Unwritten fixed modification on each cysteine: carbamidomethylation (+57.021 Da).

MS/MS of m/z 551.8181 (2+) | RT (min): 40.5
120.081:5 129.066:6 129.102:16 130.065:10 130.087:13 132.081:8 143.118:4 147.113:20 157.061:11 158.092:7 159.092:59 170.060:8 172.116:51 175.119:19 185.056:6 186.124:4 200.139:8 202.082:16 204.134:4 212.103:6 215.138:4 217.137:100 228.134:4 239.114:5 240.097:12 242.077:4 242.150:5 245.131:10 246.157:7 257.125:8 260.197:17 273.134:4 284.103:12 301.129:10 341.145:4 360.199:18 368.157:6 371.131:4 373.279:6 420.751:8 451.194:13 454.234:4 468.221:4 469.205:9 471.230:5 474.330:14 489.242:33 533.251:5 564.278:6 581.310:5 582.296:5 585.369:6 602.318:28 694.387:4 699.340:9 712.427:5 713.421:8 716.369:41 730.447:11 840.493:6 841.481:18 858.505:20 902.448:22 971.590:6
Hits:
1. MIQQQTLLK (0.99)
Molecular formula: C48H87N13O14S | Theoretical neutral mass: 1101.6216 Da | Precursor mass error: +0.0 ppm | Explained intensity: 33%
Fragment annotation: 217.137 = a2, 147.113 = y1, 858.505 = y7, 841.481 = y7-NH3, 260.197 = y2, 129.102 = y1-H2O, 474.330 = y4, 130.087 = y1-NH3, 730.447 = y6, 245.131 = b2, 713.421 = y6-NH3, 420.751 = y7-H2O^2, 840.493 = y7-H2O, 373.279 = y3, 971.590 = y8

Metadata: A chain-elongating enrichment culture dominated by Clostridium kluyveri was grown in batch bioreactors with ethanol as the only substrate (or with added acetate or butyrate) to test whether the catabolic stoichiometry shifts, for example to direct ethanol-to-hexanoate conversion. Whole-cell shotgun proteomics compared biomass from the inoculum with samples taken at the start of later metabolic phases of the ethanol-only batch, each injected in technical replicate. Cell pellets lysed by bead beating in TEAB/NaDOC/B-PER, TCA precipitation, reduction, alkylation, trypsin digestion, HLB SPE; nanoLC C18 (EASY-nLC 1200) with Q Exactive Plus Orbitrap, DDA top 10, label-free quantification. Proteins were subjected to digestion with trypsin. How were the ions fragmented? By HCD.